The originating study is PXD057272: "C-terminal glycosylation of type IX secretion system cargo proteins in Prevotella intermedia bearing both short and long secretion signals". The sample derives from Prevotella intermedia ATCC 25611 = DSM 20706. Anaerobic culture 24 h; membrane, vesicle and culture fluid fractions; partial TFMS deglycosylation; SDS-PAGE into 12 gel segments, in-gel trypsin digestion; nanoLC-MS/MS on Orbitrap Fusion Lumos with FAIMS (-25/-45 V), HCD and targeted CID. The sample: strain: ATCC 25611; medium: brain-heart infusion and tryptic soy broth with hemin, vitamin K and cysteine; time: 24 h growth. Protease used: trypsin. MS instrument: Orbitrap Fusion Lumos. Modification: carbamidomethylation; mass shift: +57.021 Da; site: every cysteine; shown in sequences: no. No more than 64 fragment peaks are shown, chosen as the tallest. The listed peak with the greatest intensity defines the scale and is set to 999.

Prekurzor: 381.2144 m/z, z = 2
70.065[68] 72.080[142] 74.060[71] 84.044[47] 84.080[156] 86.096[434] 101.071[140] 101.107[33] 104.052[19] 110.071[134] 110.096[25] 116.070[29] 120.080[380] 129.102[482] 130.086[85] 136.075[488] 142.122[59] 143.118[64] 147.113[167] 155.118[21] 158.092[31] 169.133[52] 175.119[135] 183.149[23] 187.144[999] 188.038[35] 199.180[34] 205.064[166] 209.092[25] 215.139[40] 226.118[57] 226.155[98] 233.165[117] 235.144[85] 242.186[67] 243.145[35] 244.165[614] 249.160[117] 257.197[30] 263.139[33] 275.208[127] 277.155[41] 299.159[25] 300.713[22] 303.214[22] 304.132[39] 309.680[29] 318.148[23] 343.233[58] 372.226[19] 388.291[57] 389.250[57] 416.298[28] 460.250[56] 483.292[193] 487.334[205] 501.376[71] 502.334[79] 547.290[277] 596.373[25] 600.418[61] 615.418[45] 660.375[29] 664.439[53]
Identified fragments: 147.113 y1 +K; 244.165 y2 +P; 343.233 y3 +V; 547.290 y5 +GM[+15.9949]; 660.375 y6 +I; 215.139 b2 +TI; 129.102 y1-H2O; 130.086 y1-NH3; 226.155 y2-H2O; 483.292 y5-CH4SO; 596.373 y6-CH4SO; 74.060 a1; 187.144 a2; 205.064 int GM[+15.9949]; 304.132 int GM[+15.9949]V; 318.148 int IGM[+15.9949]; 70.065 imm P; 72.080 imm V; 84.080 imm K-NH3; 86.096 imm L/I; 101.107 imm K; 104.052 imm M
Proposed peptide: TIGM[+15.9949]VPK - firm
PTMs: oxidation on M4 | Calculated monoisotopic mass: 760.4153 Da | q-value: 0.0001 | Precursor neutral mass: 760.414 Da